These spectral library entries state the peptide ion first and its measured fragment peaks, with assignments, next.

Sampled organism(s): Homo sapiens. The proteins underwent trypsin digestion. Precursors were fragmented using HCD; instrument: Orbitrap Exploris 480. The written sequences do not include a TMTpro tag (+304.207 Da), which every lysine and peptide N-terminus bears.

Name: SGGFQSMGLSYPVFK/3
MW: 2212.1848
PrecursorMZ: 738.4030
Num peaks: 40
120.08 859 F immonium
136.08 910 Y immonium
159.09 111
169.13 623 PV-CO internal
175.12 197
197.13 332 PV internal
219.08 120 SM internal
230.17 173
233.18 123
240.13 117
305.21 238 cleaved tag
327.18 248
388.29 147
391.21 181
392.25 137 b(1)
425.72 368
434.73 345
436.25 112
451.32 783 y(1)
453.24 148
506.29 776 b(3)
598.39 999 y(2)
625.36 202 a(4)
652.32 139
653.36 601 b(4)
670.37 191
697.46 248 y(3)
731.38 109
780.39 110
781.42 559 b(5)
783.46 142
794.51 968 y(4)
840.45 115 a(6)
850.44 366 b(6)-H2O
868.45 455 b(6)
971.49 107 a(7)
980.47 128
999.49 114 b(7)
1056.51 390 b(8)
1238.62 157 b(10)-H2O
Match confidence: near certain, 99%

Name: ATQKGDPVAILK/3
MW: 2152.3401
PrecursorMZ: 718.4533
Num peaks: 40
110.07 553
120.08 234
136.08 197
169.13 180
175.12 738
230.17 795
232.14 366
232.18 192
233.18 295
268.17 185 PVA internal
281.17 241
305.21 712 cleaved tag
323.23 247
348.26 176 a(1)
376.25 321 b(1)
388.29 297
406.26 196
433.27 225
436.74 238
451.32 957 y(1)
505.33 178
562.31 369
564.40 476 y(2)
588.37 174
605.36 999 b(3)
606.38 238
677.49 223 y(3)
691.36 520
698.37 172
703.42 221 b(8)^2
716.38 194
738.94 213 b(9)^2
748.53 230 y(4)
855.45 255
872.48 378
944.65 468 y(6)
1049.57 298
1053.58 183
1054.59 246
1209.71 213 b(6)
Match confidence: near certain, 99%